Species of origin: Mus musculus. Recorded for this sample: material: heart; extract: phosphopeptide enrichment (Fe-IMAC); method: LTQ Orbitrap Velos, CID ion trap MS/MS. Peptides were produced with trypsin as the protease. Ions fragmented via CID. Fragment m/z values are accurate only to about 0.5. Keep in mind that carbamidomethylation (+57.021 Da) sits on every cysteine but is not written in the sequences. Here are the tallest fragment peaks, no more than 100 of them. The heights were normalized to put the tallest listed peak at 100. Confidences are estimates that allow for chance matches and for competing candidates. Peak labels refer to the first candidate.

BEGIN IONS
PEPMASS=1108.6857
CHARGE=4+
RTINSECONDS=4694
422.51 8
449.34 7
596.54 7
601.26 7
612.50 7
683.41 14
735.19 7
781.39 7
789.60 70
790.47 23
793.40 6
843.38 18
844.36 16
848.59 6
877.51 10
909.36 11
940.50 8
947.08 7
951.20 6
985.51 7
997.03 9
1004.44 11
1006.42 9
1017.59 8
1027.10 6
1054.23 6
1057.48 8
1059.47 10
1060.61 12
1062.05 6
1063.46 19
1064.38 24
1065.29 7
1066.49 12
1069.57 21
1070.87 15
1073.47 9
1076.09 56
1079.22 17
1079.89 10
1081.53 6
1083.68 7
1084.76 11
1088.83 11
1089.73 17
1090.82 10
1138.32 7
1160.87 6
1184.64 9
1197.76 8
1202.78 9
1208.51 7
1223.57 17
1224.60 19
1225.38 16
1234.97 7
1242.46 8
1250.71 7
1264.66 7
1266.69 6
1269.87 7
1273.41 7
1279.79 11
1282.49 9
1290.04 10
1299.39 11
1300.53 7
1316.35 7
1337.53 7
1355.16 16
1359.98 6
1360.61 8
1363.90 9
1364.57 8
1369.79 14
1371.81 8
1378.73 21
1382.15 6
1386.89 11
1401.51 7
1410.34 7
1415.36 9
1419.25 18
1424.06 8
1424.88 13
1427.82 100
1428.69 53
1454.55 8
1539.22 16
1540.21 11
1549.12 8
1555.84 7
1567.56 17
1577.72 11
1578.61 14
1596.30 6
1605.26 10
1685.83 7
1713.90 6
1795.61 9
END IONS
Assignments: y3 449.34, y5 683.41, y6 843.38, y7 1006.42, y8 1063.46, y9 1223.57, y9++ 612.50, y13 1577.72, y13++ 789.60, y22++ 1359.98, y23++ 1424.06, b11 1299.39, b14++ 793.40, b19++ 1079.22, b23++ 1363.90, b28++ 1605.26, b31++ 1795.61, b23-H2O++ 1355.16, b24-H2O++ 1419.25, b25-H3PO4++ 1427.82, b28-H2O++ 1596.30, b22++ or b11-NH3 1282.49, b14-H2O or y26++ 1567.56, b11 13C 1300.53, y13 13C 1578.61
Best candidate: EGSSEEES[+79.9663]REVTGQQDAQEYEN[+0.9840]YQPGSLCGYCSFCNR, speculative, 15% / EGSSEEES[+79.9663]REVTGQQDAQ[+0.9840]EYENYQPGSLCGYCSFCNR, speculative, 15% / EGSSEEES[+79.9663]REVTGQQ[+0.9840]DAQEYENYQPGSLCGYCSFCNR, speculative, 15% / EGSS[+79.9663]EEESREVTGQQDAQEYENYQPGSLCGYCSFCNR picked at isotope +1, speculative, 10%
Measured neutral mass: 4430.714 Da